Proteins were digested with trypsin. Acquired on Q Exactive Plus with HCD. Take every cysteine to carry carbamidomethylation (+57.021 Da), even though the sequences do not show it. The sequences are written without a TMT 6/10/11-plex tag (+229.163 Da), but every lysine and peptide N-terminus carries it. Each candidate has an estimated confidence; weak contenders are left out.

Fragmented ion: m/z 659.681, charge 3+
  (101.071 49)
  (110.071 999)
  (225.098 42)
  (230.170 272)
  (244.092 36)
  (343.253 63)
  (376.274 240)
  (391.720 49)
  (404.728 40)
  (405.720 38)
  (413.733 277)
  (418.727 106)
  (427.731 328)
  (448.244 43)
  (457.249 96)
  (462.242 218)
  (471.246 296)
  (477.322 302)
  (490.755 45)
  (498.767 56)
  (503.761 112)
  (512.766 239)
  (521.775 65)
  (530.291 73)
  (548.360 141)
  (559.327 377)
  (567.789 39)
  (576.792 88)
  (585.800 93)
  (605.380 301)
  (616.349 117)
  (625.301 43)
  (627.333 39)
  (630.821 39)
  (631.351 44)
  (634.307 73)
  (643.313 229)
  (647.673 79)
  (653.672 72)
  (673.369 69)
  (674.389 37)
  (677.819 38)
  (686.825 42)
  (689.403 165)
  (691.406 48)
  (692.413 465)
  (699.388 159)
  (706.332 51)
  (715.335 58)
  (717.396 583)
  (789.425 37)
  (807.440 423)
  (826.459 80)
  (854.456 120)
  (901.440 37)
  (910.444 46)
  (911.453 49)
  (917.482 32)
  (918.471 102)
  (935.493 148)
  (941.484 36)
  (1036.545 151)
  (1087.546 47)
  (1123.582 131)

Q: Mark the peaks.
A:
376.274 → y1 +K
477.322 → y2 +T
548.360 → y3 +A
605.380 → y4 +G
692.413 → y5 +S
807.440 → y6 +D
935.493 → y7 +Q
1036.545 → y8 +T
1123.582 → y9 +S
630.821 → y10²⁺ +H
343.253 → b1 +L
559.327 → b3 +TN(deam)
616.349 → b4 +G
717.396 → b5 +T
854.456 → b6 +H
427.731 → b6²⁺
941.484 → b7 +S
471.246 → b7²⁺
521.775 → b8²⁺ +T
585.800 → b9²⁺ +Q
643.313 → b10²⁺ +D
686.825 → b11²⁺ +S
715.335 → b12²⁺ +G
789.425 → y6-H2O
917.482 → y7-H2O
918.471 → y7-NH3
699.388 → b5-H2O
418.727 → b6-H2O²⁺
462.242 → b7-H2O²⁺
512.766 → b8-H2O²⁺
576.792 → b9-H2O²⁺
634.307 → b10-H2O²⁺
677.819 → b11-H2O²⁺
706.332 → b12-H2O²⁺
689.403 → a5
826.459 → a6
653.672 → precursor-H2O³⁺
225.098 → int(HS)
244.092 → int(QD)
101.071 → Q immonium
110.071 → H immonium
230.170 → cleaved tag

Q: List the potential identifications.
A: LTN(deam)GTHSTQDSGATK
Confidence in the match: high, 98%

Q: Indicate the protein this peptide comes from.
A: Niban apoptosis regulator 2 (FAM129B, A0A8V1AM04), residues 715 to 729.

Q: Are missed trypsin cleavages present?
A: The peptide contains none.

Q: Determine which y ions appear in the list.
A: y1, y2, y3, y4, y5, y6, y7, y8, y9 and y10.